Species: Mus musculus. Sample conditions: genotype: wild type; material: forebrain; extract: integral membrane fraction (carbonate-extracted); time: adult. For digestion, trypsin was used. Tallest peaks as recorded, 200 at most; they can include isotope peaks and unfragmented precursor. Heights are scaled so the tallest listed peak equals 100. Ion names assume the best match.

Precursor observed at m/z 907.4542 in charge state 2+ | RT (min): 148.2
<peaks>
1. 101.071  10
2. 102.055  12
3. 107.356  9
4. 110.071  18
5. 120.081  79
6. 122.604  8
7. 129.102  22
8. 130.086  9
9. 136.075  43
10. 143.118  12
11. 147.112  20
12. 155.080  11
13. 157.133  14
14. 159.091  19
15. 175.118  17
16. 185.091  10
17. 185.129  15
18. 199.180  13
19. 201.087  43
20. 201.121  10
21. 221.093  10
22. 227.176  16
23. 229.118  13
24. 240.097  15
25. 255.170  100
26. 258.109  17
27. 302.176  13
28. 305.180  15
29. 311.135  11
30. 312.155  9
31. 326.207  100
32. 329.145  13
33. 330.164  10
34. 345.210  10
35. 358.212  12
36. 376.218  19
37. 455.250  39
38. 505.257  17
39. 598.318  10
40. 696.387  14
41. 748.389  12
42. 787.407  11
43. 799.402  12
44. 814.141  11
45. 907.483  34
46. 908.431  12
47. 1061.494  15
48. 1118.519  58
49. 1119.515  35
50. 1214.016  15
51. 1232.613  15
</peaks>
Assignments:
147.11 → y1
305.18 → y3
376.22 → y4
505.26 → y5
799.40 → y7
1061.49 → y9
1118.52 → y10
255.17 → b2
326.21 → b3
455.25 → b4
696.39 → b6
129.10 → y1-H2O
130.09 → y1-NH3
201.12 → y2-NH3
358.21 → y4-H2O
227.18 → a2
157.13 → int. LA-CO
185.13 → int. LA
201.09 → int. AE
240.10 → int. EQ-H2O
258.11 → int. EQ
311.14 → int. AEQ-H2O
329.15 → int. AEQ
101.07 → imm Q
102.06 → imm E
120.08 → imm F
1119.52 → y10 isotope
Proposed peptides:
  (+27.99)-LLAEQLGFDFFEASAK: 0.90
Elemental formula: C85H124N18O26
Calculated monoisotopic mass: 1812.8934 Da
Precursor mass error: +0.2 ppm
Explained intensity: 68%
Observed mass: 1812.894 Da